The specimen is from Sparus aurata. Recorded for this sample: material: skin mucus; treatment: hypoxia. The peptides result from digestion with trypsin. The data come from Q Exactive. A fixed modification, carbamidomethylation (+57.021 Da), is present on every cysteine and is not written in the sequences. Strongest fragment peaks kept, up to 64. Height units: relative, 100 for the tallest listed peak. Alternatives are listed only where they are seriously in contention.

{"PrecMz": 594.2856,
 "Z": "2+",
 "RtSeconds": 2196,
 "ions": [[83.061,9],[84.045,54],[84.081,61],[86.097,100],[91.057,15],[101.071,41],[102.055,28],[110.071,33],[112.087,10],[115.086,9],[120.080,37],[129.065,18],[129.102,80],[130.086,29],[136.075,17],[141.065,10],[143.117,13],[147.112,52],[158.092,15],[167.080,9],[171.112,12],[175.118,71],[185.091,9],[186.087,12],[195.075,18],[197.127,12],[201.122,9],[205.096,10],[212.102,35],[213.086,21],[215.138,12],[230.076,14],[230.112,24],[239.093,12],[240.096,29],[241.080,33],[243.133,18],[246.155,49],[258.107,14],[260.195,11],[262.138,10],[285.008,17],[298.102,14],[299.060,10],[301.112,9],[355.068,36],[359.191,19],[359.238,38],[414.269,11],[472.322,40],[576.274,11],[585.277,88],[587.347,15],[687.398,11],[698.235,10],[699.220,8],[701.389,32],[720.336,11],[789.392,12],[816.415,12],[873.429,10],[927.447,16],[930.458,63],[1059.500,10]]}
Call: QEGGDNDLLAR
Chance of being right: 99%
PTMs: none
Elemental formula: C47H78N16O20
Calculated monoisotopic mass: 1186.5578 Da
Mass error: -1.0 ppm
From protein: Adenylosuccinate lyase (ADSL, A0A671WJR6)
Precursor neutral mass: 1186.557 Da
Order not fixed by the main ion series: none
Assignments:
* 86.097 = L/I immonium
* 585.277 = precursor-H2O++
* 175.118 = y1
* 930.458 = y9
* 84.045 = E-H2O immonium
* 246.155 = y2
* 101.071 = a1
* 472.322 = y4
* 359.238 = y3
* 241.080 = b2-NH3
* 701.389 = y6
* 240.096 = b2-H2O
* 102.055 = E immonium
* 230.112 = a2
* 158.092 = y1-NH3
* 587.347 = y5
* 230.076 = int DN
* 258.107 = b2
* 298.102 = b3-NH3
* 816.415 = y7
* 1059.500 = y10
* 698.235 = b7-H2O
* 873.429 = y8
* 112.087 = R-NH3 immonium
* 699.220 = b7-NH3